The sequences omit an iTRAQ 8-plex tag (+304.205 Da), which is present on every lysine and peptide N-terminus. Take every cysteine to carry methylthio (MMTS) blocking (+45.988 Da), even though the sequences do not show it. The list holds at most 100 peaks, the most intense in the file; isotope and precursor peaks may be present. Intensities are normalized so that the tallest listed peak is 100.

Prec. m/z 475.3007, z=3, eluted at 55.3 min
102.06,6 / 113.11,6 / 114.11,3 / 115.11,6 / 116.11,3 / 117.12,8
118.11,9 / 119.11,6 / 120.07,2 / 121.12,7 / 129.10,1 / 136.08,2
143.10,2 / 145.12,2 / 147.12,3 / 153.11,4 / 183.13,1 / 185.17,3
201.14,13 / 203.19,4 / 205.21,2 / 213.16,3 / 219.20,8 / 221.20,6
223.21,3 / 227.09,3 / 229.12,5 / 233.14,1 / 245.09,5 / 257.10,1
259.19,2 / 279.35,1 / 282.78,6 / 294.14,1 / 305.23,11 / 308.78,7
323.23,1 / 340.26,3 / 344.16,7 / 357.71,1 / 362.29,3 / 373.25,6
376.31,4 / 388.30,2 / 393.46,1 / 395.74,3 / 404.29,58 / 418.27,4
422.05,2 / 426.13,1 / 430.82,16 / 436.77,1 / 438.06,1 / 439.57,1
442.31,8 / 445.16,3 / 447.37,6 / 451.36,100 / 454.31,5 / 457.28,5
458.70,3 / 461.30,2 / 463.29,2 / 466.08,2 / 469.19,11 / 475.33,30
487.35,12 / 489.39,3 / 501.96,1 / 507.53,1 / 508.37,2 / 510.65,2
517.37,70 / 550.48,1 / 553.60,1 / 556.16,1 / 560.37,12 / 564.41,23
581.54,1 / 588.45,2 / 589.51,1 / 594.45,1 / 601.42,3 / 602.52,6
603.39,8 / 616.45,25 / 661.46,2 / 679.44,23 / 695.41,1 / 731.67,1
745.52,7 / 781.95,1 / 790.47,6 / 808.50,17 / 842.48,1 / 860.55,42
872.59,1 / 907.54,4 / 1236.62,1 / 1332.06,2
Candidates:
* VIVEDLK	99%
PTMs: only the fixed ones; Chemical formula: C51[13C]14H114N14[15N]2O18; Monoisotopic mass: 1422.8907 Da; Precursor error: -7.3 ppm; Intensity explained: 59%; Cleavages seen: 6 of 6; Measured neutral mass: 1422.880 Da; Order not fixed by the main ion series: none
Peak identities: 451.36 [y_1]; 564.41 [y_2]; 282.78 [y_2^2]; 679.44 [y_3]; 340.26 [y_3^2]; 808.50 [y_4]; 907.54 [y_5]; 454.31 [y_5^2]; 404.29 [b_1]; 517.37 [b_2]; 616.45 [b_3]; 745.52 [b_4]; 373.25 [b_4^2]; 860.55 [b_5]; 430.82 [b_5^2]; 487.35 [b_6^2]; 661.46 [y_3-18]; 790.47 [y_4-18]; 395.74 [y_4-18^2]; 376.31 [a_1]; 489.39 [a_2]

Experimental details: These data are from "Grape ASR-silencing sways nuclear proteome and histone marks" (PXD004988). The analysed material came from Vitis vinifera. The study examines how RNAi knockdown of the grape ASR gene VvMSA affects the nuclear proteome of embryogenic cells. Nuclear proteins from wild-type and VvMSA-RNAi cells, four biological replicates each, were split into three sequential extraction fractions. Each fraction set was compared by iTRAQ 8-plex after SCX peptide fractionation. The sample: strain: 41B embryogenic cell line; material: nuclei of embryogenic suspension cells; medium: half-strength MS medium with glycerol, maltose and naphthoxyacetic acid; extract: NaCl fraction (nucleosolic proteins); itraq mix: wild type (4 channels) and VvMSA-RNAi (4 channels). Proteins were digested with trypsin. What were the spectra measured on? LTQ Orbitrap Velos. Fragment m/z values are accurate only to about 0.5.